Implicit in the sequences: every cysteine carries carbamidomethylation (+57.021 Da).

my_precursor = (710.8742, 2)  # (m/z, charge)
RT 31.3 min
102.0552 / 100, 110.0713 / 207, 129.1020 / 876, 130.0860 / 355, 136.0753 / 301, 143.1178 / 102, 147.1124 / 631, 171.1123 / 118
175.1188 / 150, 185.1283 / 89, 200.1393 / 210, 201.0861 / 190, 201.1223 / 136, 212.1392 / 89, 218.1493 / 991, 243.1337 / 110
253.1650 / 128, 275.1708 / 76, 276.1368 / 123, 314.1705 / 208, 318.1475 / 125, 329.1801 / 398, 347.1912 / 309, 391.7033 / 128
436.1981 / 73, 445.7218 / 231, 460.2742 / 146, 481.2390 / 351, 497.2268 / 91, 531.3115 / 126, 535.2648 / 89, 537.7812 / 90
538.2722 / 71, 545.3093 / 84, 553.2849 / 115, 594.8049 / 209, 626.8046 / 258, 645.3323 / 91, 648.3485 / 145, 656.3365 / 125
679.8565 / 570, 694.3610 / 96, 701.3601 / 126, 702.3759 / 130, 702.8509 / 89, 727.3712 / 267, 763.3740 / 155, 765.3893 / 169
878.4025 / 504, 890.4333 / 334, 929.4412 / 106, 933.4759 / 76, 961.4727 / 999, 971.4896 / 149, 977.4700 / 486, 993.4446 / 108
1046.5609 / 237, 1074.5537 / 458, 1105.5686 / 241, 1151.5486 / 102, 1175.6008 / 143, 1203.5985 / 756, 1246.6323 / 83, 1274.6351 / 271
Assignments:
y1	147.1124
y2	218.1493
y3	347.1912
y4	460.2742
y5	531.3115
y11	1151.5486
b6	656.3365
b7	727.3712
b8	890.4333
b8^2+	445.7218
b9	961.4727
b9^2+	481.2390
b10	1074.5537
b10^2+	537.7812
b11	1203.5985
b12	1274.6351
y1-18	129.1020
y1-17	130.0860
y2-18	200.1393
y2-17	201.1223
y3-18	329.1801
y12-18^2+	645.3323
b2-17	253.1650
a9	933.4759
a10	1046.5609
a11	1175.6008
a12	1246.6323
int. AI	185.1283
int. EA	201.0861
int. IE	243.1337
int. AIE	314.1705
Imm-E	102.0552
Imm-Y	136.0753
Match: IRGEAEAYAIEAK, very strong, 99%
Matched intensity: 66%
Cleavages seen: 8 of 12
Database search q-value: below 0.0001
Taxon: Nasonia vitripennis
Neutral mass: 1419.734 Da
Probably mixed in: AVM(+15.99)KVDDIVCTR (2+), giving b2 171.1123, y1 175.1188, b3 318.1475, y3 436.1981, y4 535.2648, b5 545.3093, y5 648.3485, y6 763.3740, y7 878.4025, y8 977.4700, y9 1105.5686

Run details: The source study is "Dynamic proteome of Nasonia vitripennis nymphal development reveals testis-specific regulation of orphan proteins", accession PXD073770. The sample material stems from Nasonia vitripennis. Digestion of the proteins employed trypsin. The measurements were made on Q Exactive HF.